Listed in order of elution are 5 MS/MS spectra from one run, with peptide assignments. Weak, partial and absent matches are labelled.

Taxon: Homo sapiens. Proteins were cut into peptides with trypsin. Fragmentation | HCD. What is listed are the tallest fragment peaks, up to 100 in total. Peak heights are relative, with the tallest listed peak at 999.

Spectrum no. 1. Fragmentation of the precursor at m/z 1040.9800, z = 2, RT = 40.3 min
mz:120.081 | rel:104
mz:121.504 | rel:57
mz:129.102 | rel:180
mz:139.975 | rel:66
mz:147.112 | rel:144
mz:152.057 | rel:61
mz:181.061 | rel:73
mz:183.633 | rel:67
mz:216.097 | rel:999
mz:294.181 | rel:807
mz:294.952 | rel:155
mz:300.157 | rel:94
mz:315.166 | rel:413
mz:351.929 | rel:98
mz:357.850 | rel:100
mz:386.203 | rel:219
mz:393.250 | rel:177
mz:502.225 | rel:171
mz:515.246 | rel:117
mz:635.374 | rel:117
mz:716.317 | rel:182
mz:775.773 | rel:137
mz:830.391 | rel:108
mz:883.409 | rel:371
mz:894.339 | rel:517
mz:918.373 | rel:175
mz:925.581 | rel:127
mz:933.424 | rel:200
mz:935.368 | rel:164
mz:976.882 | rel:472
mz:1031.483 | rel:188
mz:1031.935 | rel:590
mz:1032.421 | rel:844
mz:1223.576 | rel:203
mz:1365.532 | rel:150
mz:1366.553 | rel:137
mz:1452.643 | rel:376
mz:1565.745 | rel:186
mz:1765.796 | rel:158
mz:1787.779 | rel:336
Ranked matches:
1) SQVAELNDDDKDDEIVFK at M+1 - very likely
Modified residues: none; Formula: C88H138N22O36; Order taken from the database: S1-Q2, N7-D8, D9-D13, E14-I15
Labelled peaks:
120.081: immonium F
129.102: y(1)-H2O
147.112: y(1)
216.097: b(2)
294.181: y(2)
300.157: int(VAE)
315.166: b(3)
386.203: b(4)
393.250: y(3)
515.246: b(5)
635.374: y(5)
883.409: y(15) 2+
1031.483: parent-H2O 2+
1223.576: y(10)
1452.643: y(12)
1565.745: y(13)
1765.796: y(15)

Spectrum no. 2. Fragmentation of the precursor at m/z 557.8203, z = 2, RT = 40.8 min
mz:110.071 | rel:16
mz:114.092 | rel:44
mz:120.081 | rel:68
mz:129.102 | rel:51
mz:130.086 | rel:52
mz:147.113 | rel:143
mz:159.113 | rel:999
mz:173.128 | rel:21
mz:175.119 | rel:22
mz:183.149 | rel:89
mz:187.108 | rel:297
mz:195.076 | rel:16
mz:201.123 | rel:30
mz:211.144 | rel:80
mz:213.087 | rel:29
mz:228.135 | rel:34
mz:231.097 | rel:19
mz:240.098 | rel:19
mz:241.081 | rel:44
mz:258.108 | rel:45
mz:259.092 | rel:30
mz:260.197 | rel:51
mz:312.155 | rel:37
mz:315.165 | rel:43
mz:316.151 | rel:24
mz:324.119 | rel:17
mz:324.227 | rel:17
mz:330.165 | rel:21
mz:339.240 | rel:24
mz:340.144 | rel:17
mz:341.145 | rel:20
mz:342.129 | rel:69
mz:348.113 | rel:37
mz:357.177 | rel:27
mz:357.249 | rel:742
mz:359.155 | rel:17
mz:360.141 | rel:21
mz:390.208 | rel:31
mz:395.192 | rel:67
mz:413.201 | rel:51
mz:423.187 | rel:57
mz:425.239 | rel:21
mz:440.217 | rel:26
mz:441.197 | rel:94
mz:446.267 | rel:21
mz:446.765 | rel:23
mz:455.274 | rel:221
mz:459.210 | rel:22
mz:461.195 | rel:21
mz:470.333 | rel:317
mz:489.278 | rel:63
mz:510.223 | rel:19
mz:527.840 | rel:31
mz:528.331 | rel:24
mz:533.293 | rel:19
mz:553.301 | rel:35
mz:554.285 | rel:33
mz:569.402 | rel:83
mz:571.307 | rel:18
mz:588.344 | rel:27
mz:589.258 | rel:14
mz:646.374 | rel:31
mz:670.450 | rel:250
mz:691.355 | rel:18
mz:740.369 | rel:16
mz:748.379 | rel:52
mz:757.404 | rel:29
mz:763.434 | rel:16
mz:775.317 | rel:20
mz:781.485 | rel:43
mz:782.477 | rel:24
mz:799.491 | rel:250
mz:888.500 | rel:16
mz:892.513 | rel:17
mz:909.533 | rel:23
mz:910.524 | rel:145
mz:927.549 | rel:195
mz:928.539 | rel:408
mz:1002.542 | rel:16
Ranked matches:
1) SVQ(deam)ETVLPIK - toss-up
2) SVQETVLPIK at M+1 - toss-up
The extra dalton could be deamidation or an isotope peak.
Labelled peaks for the first candidate:
129.102: y(1)-H2O
130.086: y(1)-NH3
147.113: y(1)
159.113: a(2)
173.128: int(TV-CO)
183.149: int(LP-CO)
187.108: b(2)
201.123: int(TV)
211.144: int(LP)
213.087: int(ET-H2O)
231.097: int(ET)
241.081: int(Q(deam)E-H2O)
259.092: int(Q(deam)E)
260.197: y(2)
312.155: int(ETV-H2O)
316.151: b(3)
324.227: int(LPI)
330.165: int(ETV)
339.240: y(3)-H2O
342.129: int(Q(deam)ET-H2O)
357.249: y(3)
360.141: int(Q(deam)ET)
459.210: int(VQ(deam)ET)
470.333: y(4)
569.402: y(5)
670.450: y(6)
781.485: y(7)-H2O
799.491: y(7)
910.524: y(8)-H2O
928.539: y(8)

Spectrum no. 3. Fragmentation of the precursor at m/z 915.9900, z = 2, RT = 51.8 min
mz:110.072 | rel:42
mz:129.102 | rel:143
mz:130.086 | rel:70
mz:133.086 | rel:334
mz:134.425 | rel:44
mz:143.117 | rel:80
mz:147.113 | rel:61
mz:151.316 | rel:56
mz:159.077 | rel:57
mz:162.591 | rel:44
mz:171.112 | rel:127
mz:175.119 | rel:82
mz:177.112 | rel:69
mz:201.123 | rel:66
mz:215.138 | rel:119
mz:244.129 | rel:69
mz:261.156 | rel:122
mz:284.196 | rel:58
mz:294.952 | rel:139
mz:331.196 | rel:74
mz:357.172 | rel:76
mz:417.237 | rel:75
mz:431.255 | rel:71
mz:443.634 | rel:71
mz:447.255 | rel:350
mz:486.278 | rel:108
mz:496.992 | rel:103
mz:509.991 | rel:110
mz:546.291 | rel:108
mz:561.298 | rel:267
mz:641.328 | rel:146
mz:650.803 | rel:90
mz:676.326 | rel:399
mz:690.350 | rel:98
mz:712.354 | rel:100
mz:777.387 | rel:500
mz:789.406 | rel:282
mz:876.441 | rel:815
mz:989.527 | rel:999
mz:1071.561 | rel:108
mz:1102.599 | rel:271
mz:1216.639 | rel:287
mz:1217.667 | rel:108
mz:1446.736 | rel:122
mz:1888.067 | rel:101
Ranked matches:
1) GILTTENILSIDNSVNK - very likely
Modified residues: none; Formula: C78H135N21O29; Error: -4.4 ppm; Order taken from the database: G1-I2, T5-E6, S14-V15
Labelled peaks:
129.102: y(1)-H2O
130.086: y(1)-NH3
143.117: a(2)
147.113: y(1)
171.112: b(2)
201.123: int(LS)
215.138: int(LT)
244.129: y(2)-NH3
261.156: y(2)
284.196: b(3)
447.255: y(4)
561.298: y(5)
676.326: y(6)
712.354: b(7)-NH3
789.406: y(7)
876.441: y(8)
989.527: y(9)
1102.599: y(10)
1216.639: y(11)
1446.736: y(13)

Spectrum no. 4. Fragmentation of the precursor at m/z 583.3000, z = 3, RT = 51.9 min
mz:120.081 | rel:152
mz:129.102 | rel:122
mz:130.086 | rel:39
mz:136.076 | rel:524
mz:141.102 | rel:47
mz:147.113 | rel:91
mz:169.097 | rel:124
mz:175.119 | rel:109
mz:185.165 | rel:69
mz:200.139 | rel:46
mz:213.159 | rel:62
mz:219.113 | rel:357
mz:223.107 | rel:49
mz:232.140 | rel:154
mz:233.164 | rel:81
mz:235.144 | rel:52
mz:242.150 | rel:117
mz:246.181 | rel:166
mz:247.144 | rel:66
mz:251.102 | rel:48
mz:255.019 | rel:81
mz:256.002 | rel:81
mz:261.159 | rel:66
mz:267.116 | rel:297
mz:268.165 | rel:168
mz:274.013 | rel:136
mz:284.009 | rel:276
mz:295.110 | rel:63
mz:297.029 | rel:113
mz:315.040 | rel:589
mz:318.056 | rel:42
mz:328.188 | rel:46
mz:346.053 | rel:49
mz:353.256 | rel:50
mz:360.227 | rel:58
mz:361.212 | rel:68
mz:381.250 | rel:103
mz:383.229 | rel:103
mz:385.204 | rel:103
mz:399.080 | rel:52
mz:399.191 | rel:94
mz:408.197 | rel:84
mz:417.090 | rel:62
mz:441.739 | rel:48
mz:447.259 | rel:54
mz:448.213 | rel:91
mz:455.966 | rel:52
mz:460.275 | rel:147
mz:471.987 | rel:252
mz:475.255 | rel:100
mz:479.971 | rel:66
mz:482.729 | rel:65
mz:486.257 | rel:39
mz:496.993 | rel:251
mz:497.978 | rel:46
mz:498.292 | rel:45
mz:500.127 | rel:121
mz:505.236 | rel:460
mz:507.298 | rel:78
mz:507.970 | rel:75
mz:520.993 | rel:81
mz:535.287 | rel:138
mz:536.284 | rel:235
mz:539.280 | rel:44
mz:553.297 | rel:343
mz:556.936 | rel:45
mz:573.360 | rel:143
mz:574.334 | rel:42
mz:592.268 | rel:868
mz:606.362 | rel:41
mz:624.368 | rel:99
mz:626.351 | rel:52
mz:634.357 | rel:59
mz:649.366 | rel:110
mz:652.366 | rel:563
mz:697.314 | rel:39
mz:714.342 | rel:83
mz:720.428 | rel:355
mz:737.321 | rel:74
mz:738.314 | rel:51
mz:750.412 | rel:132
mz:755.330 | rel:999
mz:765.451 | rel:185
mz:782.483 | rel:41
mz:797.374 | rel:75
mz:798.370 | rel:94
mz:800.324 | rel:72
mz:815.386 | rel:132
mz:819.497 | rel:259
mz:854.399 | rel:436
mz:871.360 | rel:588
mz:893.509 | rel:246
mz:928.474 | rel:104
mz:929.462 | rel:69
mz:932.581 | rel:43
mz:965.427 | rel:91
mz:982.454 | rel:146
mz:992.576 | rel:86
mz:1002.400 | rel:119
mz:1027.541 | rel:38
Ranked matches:
1) PAVIGDVLQVYSGSEGR at M+1 - very likely
Modified residues: none; Formula: C76H123N21O26; Order taken from the database: P1-A2, G5-D6, S14-E15
Labelled peaks:
136.076: immonium Y
141.102: a(2)
169.097: b(2)
175.119: y(1)
185.165: int(VI-CO)
213.159: int(VI)
223.107: int(YS-CO)
232.140: y(2)
242.150: int(LQ)
251.102: int(YS)
268.165: b(3)
328.188: int(DVL)
353.256: a(4)
381.250: b(4)
448.213: y(4)
482.729: y(9)-H2O 2+
505.236: y(5)
535.287: b(6)-H2O
553.297: b(6)
592.268: y(6)
624.368: a(7)
634.357: b(7)-H2O
652.366: b(7)
737.321: y(7)-H2O
755.330: y(7)
765.451: b(8)
854.399: y(8)
893.509: b(9)
965.427: y(9)-NH3
982.454: y(9)
992.576: b(10)

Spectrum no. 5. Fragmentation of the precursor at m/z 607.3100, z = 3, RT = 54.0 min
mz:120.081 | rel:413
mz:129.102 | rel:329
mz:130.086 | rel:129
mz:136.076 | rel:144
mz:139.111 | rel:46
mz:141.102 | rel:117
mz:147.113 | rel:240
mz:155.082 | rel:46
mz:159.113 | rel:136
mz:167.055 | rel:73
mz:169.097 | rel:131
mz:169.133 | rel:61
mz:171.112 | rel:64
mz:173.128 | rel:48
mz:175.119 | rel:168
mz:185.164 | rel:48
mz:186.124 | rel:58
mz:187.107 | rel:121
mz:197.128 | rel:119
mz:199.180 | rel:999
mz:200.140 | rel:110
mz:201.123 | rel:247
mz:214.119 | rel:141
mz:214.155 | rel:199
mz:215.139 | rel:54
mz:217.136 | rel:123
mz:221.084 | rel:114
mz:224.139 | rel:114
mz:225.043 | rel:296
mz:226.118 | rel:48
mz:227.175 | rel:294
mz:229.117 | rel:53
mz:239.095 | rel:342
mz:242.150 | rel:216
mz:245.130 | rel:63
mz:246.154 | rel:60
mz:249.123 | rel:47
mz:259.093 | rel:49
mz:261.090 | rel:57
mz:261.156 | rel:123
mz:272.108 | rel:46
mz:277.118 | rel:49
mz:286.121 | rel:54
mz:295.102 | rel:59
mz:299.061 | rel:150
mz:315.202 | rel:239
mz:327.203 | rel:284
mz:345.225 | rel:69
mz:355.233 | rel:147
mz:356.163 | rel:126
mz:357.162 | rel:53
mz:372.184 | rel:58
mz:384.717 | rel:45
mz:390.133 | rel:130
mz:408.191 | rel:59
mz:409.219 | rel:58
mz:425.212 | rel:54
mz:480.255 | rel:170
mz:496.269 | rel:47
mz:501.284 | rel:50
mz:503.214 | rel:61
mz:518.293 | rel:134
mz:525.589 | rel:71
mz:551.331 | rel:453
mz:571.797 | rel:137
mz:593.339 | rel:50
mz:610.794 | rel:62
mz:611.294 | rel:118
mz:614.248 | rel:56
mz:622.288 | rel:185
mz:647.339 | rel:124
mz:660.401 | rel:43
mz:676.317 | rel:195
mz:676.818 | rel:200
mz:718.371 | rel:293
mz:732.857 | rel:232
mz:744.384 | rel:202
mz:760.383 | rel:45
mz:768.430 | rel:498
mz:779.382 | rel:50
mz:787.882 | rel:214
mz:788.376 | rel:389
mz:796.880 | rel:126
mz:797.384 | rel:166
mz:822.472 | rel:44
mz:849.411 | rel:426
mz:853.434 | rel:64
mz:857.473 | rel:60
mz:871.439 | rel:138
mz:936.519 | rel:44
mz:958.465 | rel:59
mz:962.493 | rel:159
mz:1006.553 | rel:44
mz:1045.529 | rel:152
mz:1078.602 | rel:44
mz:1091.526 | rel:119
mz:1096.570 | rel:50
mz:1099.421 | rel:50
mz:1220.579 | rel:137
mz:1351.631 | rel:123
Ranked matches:
1) LIQLMEEIMAEKENK at M+1 - likely
2) LIQ(deam)LMEEIMAEKENK - long shot
The extra dalton could be deamidation or an isotope peak.
Labelled peaks for the first candidate:
129.102: y(1)-H2O
130.086: y(1)-NH3
147.113: y(1)
199.180: a(2)
227.175: b(2)
261.156: y(2)
355.233: b(3)
372.184: y(3)-H2O
390.133: int(MEE)
425.212: y(7) 2+
503.214: int(LMEE)
518.293: y(4)
610.794: y(10) 2+
611.294: y(10) 2+ isotope
647.339: y(5)
676.317: y(11) 2+
676.818: y(11) 2+ isotope
718.371: y(6)
732.857: y(12) 2+
787.882: y(13)-H2O 2+
788.376: y(13)-NH3 2+
796.880: y(13) 2+
797.384: y(13) 2+ isotope
849.411: y(7)
853.434: y(14) 2+
962.493: y(8)
1091.526: y(9)
1220.579: y(10)
1351.631: y(11)